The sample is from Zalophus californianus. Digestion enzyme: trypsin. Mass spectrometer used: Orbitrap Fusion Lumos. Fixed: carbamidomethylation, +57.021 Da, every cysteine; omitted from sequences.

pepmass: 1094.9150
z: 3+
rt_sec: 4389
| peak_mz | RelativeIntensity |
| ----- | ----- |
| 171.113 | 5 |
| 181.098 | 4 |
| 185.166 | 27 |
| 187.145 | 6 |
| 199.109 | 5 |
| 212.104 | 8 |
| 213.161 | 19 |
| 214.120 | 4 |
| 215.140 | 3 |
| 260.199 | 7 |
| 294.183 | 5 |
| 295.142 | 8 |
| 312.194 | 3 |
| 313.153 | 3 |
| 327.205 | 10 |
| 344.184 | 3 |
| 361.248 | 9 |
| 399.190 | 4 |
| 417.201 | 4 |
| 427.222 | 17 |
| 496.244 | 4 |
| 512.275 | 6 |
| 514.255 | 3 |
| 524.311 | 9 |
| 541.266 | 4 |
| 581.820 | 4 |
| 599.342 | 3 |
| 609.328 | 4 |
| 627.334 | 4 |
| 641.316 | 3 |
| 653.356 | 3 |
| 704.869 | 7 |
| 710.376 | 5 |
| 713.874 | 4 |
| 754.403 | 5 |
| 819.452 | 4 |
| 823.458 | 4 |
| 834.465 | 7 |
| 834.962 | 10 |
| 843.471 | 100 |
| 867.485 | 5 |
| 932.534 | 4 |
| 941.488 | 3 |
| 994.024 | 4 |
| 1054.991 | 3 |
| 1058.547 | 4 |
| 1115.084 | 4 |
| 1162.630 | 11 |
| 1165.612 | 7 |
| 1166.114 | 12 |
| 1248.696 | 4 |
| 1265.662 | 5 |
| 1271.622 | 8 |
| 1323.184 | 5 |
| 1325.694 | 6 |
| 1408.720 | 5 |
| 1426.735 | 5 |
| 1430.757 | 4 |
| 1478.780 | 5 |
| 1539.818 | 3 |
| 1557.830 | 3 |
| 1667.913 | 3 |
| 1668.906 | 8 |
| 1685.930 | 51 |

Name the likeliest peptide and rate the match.
IVNPTLDSLTLEWDPPSRPNGILTEYTLK
Confidence: 0.99

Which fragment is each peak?
171.113 -> internal GI, 181.098 -> internal PT-18, 185.166 -> a2, 187.145 -> internal TL-28, 199.109 -> internal PT, 212.104 -> internal NP, 213.161 -> b2, 214.120 -> internal VN, 215.140 -> internal TL, 260.199 -> y2, 294.183 -> internal PTL-18, 295.142 -> internal NPT-18, 312.194 -> internal PTL, 313.153 -> internal NPT, 327.205 -> b3, 344.184 -> internal TLE, 361.248 -> y3, 417.201 -> internal TLDS, 427.222 -> internal PTLD, 514.255 -> internal PTLDS, 524.311 -> y4, 627.334 -> internal PTLDSL, 653.356 -> y5, 754.403 -> y6, 834.465 -> y15-18^2, 834.962 -> y15-17^2, 843.471 -> y15^2, 867.485 -> y7, 994.024 -> y17^2, 1058.547 -> y18^2, 1115.084 -> y19^2, 1165.612 -> y20^2, 1166.114 -> y20^2+i, 1248.696 -> y11, 1265.662 -> y22^2, 1323.184 -> y23^2, 1478.780 -> y26^2, 1667.913 -> y15-18, 1668.906 -> y15-17, 1685.930 -> y15